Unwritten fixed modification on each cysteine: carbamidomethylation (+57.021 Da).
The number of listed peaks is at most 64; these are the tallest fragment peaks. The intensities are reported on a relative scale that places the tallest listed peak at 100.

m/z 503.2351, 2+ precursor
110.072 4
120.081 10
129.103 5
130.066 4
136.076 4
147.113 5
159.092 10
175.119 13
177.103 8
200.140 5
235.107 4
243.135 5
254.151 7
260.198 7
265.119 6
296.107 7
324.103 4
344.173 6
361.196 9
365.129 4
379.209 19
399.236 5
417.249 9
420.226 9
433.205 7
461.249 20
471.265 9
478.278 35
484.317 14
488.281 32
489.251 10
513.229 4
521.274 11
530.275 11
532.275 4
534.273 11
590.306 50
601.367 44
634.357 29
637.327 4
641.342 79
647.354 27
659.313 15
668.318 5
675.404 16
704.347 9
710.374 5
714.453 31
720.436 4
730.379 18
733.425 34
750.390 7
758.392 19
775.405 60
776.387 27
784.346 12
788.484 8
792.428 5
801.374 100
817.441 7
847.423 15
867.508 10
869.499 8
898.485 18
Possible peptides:
1. GFCYVFGR, probability 0.99
PTMs: only the fixed ones
Molecular formula: C47H64N12O11S
Theoretical neutral mass: 1004.4538 Da
Precursor error: +1.8 ppm
Bond coverage: 5 of 7
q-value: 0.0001
From protein: CRAL-TRIO domain-containing protein C3H8.02 (BN1205_060220, B9PVW9)
Location: 171-178
Order taken from the database: G1-F2, F6-G7
Fragment matches:
110.072 4 unassigned
120.081 10 imm F
129.103 5 unassigned
130.066 4 unassigned
136.076 4 imm Y
147.113 5 unassigned
159.092 10 unassigned
175.119 13 y1
177.103 8 a2
200.140 5 unassigned
235.107 4 unassigned
243.135 5 unassigned
254.151 7 unassigned
260.198 7 unassigned
265.119 6 unassigned
296.107 7 unassigned
324.103 4 unassigned
344.173 6 unassigned
361.196 9 y3-H2O
365.129 4 b3
379.209 19 y3
399.236 5 unassigned
417.249 9 unassigned
420.226 9 unassigned
433.205 7 unassigned
461.249 20 y4-NH3
471.265 9 unassigned
478.278 35 y4
484.317 14 unassigned
488.281 32 unassigned
489.251 10 unassigned
513.229 4 unassigned
521.274 11 unassigned
530.275 11 unassigned
532.275 4 unassigned
534.273 11 unassigned
590.306 50 unassigned
601.367 44 unassigned
634.357 29 unassigned
637.327 4 unassigned
641.342 79 y5
647.354 27 unassigned
659.313 15 unassigned
668.318 5 unassigned
675.404 16 unassigned
704.347 9 unassigned
710.374 5 unassigned
714.453 31 unassigned
720.436 4 unassigned
730.379 18 unassigned
733.425 34 unassigned
750.390 7 unassigned
758.392 19 unassigned
775.405 60 unassigned
776.387 27 unassigned
784.346 12 y6-NH3
788.484 8 unassigned
792.428 5 unassigned
801.374 100 y6
817.441 7 unassigned
847.423 15 unassigned
867.508 10 unassigned
869.499 8 unassigned
898.485 18 unassigned
Probably co-isolated: EYILALER, charge 2, m/z 503.78; its peaks: y3 417.249, y4 488.281, y5 601.367, y6 714.453

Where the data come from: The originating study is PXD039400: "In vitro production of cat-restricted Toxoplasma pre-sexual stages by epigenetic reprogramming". Organisms in this study: Homo sapiens and Toxoplasma gondii RH. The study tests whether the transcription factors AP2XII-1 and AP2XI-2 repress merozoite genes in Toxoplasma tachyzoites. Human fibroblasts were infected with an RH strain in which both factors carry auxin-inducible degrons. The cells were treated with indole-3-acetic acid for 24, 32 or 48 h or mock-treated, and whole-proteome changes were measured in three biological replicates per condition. Sample conditions: strain: RH AP2XII-1 mAID / AP2XI-2 mAID; material: infected human foreskin fibroblast cells; genotype: AP2XII-1 and AP2XI-2 conditional double knockdown (auxin-inducible degron); treatment: indole-3-acetic acid (AP2 depletion); time: 48 h; medium: DMEM with 10% fetal bovine serum. The protease here was trypsin. Measured on Q Exactive HF.